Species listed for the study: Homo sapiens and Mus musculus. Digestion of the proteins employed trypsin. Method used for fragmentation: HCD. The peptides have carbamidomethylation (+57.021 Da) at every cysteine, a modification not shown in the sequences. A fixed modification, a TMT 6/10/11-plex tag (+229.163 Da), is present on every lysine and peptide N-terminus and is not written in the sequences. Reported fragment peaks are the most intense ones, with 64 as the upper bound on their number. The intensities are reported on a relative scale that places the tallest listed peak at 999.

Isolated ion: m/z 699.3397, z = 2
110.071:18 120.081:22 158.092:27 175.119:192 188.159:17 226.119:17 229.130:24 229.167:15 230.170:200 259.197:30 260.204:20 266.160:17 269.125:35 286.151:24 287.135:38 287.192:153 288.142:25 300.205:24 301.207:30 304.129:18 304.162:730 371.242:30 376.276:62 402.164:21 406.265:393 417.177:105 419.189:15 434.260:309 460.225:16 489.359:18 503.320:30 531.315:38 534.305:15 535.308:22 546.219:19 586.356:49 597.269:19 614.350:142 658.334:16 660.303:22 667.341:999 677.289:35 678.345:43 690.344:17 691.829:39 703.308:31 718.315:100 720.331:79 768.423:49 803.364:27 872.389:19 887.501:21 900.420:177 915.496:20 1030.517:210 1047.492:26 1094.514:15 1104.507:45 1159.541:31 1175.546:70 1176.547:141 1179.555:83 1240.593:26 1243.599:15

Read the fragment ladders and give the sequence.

The precursor is at m/z 699.3397, its charge is 2+, and its neutral mass is 1396.665 Da.

The y ladder begins at 19.018 (water plus a proton) and is read from the C-terminus:
y1 175.119: +156.101 = R
y2 304.162: +129.043 = E
y3 419.189: +115.027 = D
y(n) 720.331: +301.142 = an unread stretch
Step from the last y ion to MH+: 677.34 = an unread stretch

Take a proton (1.007) as the start and read the b series from the N-terminus:
b1 287.192: +286.185 = G with the terminal +229.16
b2 434.260: +147.068 = F
b3 531.315: +97.055 = P
b4 678.345: +147.030 = M(+15.99)
b(n) 1094.514: +416.169 = an unread stretch
From the final b ion to the whole peptide (MH+ minus water): 285.15 = a gap that fits E + R, or V + W (order open)

Combined: GFPM[Oxidation](301.142 Da)DER. These steps give only the mass of each gap.

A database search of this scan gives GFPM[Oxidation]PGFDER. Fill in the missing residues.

PGF weighs 301.143, for the gap of 301.142.
Total: 1396.665 Da calculated, 1396.665 Da from the precursor.

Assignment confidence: 99%
Explained peaks:
- 120.081: imm(F)
- 158.092: y1-NH3
- 175.119: y1
- 230.170: whole tag
- 259.197: a1
- 286.151: y2-H2O
- 287.135: y2-NH3
- 287.192: b1
- 304.162: y2
- 402.164: y3-NH3
- 406.265: a2
- 417.177: PGFD internal
- 419.189: y3
- 434.260: b2
- 503.320: a3
- 531.315: b3
- 546.219: PGFDE internal
- 614.350: b4-CH4SO
- 667.341: prec-CH4SO 2+
- 678.345: b4
- 703.308: y6-NH3
- 720.331: y6
- 768.423: b6-CH4SO
- 803.364: y7-CH4SO
- 900.420: y8-CH4SO
- 915.496: b7-CH4SO
- 1030.517: b8-CH4SO
- 1047.492: y9-CH4SO
- 1094.514: b8